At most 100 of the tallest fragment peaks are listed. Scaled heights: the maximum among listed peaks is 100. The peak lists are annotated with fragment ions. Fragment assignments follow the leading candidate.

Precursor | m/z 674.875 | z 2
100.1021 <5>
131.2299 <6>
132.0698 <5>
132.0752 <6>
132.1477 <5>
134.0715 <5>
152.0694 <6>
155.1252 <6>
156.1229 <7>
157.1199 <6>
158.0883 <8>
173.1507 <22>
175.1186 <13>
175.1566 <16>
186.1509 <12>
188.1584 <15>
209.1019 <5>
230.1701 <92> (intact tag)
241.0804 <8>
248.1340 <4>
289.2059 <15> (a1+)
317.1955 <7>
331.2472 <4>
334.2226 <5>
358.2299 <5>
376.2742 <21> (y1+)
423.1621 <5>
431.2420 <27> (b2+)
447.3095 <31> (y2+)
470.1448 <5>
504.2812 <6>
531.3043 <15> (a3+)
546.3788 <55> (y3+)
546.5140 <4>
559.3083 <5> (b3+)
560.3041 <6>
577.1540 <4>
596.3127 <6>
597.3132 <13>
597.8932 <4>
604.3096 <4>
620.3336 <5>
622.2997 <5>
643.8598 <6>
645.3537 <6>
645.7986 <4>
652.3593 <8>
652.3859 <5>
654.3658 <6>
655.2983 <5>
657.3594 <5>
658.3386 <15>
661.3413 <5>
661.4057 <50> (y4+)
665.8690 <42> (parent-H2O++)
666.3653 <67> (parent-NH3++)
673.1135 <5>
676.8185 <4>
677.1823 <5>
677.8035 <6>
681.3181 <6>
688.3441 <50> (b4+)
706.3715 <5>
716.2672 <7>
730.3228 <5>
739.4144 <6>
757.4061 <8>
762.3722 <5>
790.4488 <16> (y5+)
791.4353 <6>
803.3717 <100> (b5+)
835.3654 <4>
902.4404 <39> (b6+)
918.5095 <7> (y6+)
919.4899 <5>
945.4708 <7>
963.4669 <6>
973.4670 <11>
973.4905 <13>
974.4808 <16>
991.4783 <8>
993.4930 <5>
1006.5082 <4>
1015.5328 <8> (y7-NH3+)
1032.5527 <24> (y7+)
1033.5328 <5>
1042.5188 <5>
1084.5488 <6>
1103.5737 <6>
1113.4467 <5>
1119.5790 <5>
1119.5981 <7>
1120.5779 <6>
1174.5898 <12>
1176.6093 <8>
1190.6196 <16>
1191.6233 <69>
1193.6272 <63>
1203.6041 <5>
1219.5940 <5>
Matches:
- [TMT6plex]-SNQEDVAK[TMT6plex] | 0.99
PTMs: a TMT 6/10/11-plex tag on the N-terminus and a TMT 6/10/11-plex tag on K8; Molecular formula: C51[13C]8H99N13[15N]2O20; Calculated mass: 1347.7400 Da; Share of listed intensity explained: 49%; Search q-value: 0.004; Neutral mass: 1347.735 Da; Order taken from the database: none

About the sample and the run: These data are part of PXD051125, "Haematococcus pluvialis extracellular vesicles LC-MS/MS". EVs isolated from culture medium; proteins extracted with an exosome protein kit, reduced with DTT, alkylated with iodoacetamide, trypsin digested, C18 desalted, TMT labelled, HPLC fractionated, LC-MS/MS, MaxQuant. Sample conditions: organism: Haematococcus pluvialis; material: extracellular vesicles from culture medium; treatment: high light (350 µmol/m2/s) and sodium acetate (45 mM) stress; extract: exosome protein extraction kit, tryptic peptides; method: TMT labelling, HPLC fractionation, LC-MS/MS. enzyme=trypsin.